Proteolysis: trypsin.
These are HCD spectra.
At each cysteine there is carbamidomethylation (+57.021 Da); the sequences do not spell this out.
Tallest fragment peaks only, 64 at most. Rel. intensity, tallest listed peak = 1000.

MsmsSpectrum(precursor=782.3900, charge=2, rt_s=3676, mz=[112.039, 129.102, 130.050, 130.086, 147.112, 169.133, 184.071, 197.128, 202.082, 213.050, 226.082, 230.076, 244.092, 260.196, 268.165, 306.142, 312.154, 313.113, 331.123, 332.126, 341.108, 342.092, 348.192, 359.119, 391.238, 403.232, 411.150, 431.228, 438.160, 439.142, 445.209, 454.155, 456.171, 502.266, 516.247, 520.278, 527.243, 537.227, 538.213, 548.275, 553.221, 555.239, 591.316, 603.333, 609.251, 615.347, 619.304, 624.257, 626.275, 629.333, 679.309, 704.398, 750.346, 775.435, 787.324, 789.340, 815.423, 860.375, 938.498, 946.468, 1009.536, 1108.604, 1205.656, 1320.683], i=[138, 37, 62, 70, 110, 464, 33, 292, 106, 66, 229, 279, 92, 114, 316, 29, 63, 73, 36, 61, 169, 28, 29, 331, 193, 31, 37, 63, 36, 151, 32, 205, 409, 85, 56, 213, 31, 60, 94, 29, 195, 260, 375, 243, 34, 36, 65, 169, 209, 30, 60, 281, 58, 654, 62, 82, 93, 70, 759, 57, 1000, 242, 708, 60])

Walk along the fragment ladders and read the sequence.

Neutral precursor mass: 1562.765 Da, from m/z 782.3900 at charge 2+.

y series, read from the C-terminus, starting from water plus a proton (19.018):
y1 147.112: +128.094 = K
y2 260.196: +113.084 = L/I
y3 391.238: +131.042 = M
y4 520.278: +129.040 = E
y5 591.316: +71.038 = A
y6 704.398: +113.082 = L/I
y7 775.435: +71.037 = A
y8 938.498: +163.063 = Y
y9 1009.536: +71.038 = A
y10 1108.604: +99.068 = V
y11 1205.656: +97.052 = P
y12 1320.683: +115.027 = D
Step from the final y ion to the whole peptide (MH+): 243.09 = possibly D + Q, or E + N, or G + W

We read the b series from the N-terminus, starting from a proton (1.007):
b1 130.050: +129.043 = a gap consistent with E
b2 244.092: +114.042 = N
b3 359.119: +115.027 = D
b4 456.171: +97.052 = P
b5 555.239: +99.068 = V
b6 626.275: +71.036 = A
b7 789.340: +163.065 = Y
b8 860.375: +71.035 = A

These steps get as far as [129.043 Da]NDPVAYALAEMLK, leaving the gaps open. L = Leu or Ile.

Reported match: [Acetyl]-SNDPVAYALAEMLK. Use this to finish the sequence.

[Acetyl]-S accounts for the 129.043 gap (calc. 129.043).
Its calculated mass is 1562.765 Da, and the precursor gives 1562.765.

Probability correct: 99%
Matched peaks: 147.112 y1 +K | 260.196 y2 +L | 391.238 y3 +M | 520.278 y4 +E | 591.316 y5 +A | 704.398 y6 +L | 775.435 y7 +A | 938.498 y8 +Y | 1009.536 y9 +A | 1108.604 y10 +V | 1205.656 y11 +P | 603.333 y11++ | 1320.683 y12 +D | 130.050 b1 +[Acetyl]-S | 244.092 b2 +N | 359.119 b3 +D | 456.171 b4 +P | 555.239 b5 +V | 626.275 b6 +A | 789.340 b7 +Y | 860.375 b8 +A | 129.102 y1-H2O | 130.086 y1-NH3 | 502.266 y4-H2O | 226.082 b2-H2O | 341.108 b3-H2O | 342.092 b3-NH3 | 438.160 b4-H2O | 439.142 b4-NH3 | 537.227 b5-H2O | 538.213 b5-NH3 | 609.251 b6-NH3 | 331.123 a3 | 527.243 a5 | 169.133 int(PV-CO) | 197.128 int(PV) | 202.082 int(ND-CO) | 230.076 int(ND) | 268.165 int(PVA) | 306.142 int(AYA) | 312.154 int(DPV) | 332.126 int(AEM) | 348.192 int(YAL) | 431.228 int(PVAY) | 445.209 int(LAEM) | 615.347 int(PVAYAL)